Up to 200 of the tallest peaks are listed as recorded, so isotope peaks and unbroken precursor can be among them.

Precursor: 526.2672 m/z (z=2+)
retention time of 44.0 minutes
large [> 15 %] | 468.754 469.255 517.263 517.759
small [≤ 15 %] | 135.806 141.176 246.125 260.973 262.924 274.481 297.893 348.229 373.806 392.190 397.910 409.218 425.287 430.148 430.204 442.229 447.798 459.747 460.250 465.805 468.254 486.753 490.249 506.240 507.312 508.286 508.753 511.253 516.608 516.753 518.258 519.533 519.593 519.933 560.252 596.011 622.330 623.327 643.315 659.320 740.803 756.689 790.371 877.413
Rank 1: DASRNVFSR (0.99)
Mods: none | Monoisotopic mass: 1050.5207 Da | Mass error: -0.8 ppm | Matched intensity: 58% | Backbone bonds with an ion: 5 of 8 | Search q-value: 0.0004 | Protein match: Capping protein, Arp2/3 and myosin-I linker protein 2 (CARMIL2, Q6F5E8) | Taxon: Homo sapiens | Observed mass: 1050.520 Da
Peak assignments:
y8++ 468.754
y8++ iso1 469.255
p-H2O++ 517.263
y5 622.330
y8-H2O++ 459.747
y3 409.218
b8 877.413
b6 643.315
b4 430.204
y3-NH3 392.190
y4 508.286
y8-H2O++ iso1 460.250

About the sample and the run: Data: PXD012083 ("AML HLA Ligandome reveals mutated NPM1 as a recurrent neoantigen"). In terms of species, the sample is from Homo sapiens. The sample: material: peripheral blood mononuclear cells; clinical group: acute myeloid leukemia; extract: HLA-bound peptides (immunoprecipitation). A protease was not used on the sample before the peptides were measured. The data were collected using CID fragmentation.